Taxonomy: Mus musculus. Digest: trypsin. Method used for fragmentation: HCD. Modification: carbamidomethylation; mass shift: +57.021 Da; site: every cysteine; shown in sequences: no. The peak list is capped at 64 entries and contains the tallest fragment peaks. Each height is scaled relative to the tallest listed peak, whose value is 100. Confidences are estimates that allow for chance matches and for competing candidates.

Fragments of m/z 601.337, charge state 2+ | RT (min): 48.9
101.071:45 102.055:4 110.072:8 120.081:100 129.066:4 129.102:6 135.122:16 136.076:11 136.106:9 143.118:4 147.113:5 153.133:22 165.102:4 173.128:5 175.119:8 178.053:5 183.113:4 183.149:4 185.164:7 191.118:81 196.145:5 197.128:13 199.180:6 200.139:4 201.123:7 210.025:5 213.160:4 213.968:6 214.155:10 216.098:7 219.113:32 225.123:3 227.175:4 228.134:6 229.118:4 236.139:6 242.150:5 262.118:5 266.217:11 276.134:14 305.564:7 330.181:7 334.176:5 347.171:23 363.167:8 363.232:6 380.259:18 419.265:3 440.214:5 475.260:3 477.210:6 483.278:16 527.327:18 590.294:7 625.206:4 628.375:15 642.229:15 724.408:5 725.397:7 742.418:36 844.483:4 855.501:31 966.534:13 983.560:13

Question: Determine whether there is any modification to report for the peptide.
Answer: Yes. On the peptide: a heavy SILAC label on K10.

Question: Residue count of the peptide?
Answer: The peptide has 10 residues.

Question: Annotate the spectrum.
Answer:
153.13  y1 +K(+6.02)
266.22  y2 +L
380.26  y3 +N
527.33  y4 +F
628.38  y5 +T
742.42  y6 +N
855.50  y7 +I
983.56  y8 +Q
219.11  b2 +AF
347.17  b3 +Q
135.12  y1-H2O
136.11  y1-NH3
363.23  y3-NH3
724.41  y6-H2O
725.40  y6-NH3
966.53  y8-NH3
483.28  y8-H2O(2+)
191.12  a2
200.14  internal IN-CO
214.16  internal QI-CO
216.10  internal NT
228.13  internal IN
242.15  internal QI
262.12  internal FN
276.13  internal FQ
363.17  internal NTF
477.21  internal NTFN
101.07  Q immonium
120.08  F immonium

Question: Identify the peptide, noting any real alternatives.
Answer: AFQINTFNLK(+6.02) 0.99

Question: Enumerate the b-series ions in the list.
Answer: b2 and b3.

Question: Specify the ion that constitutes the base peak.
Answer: mz=120.081; ion=F immonium; description=the immonium ion of phenylalanine

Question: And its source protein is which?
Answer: Lysosome-associated membrane glycoprotein 2 (Lamp2, P17047), residues 347 to 356.

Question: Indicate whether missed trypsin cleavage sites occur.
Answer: None.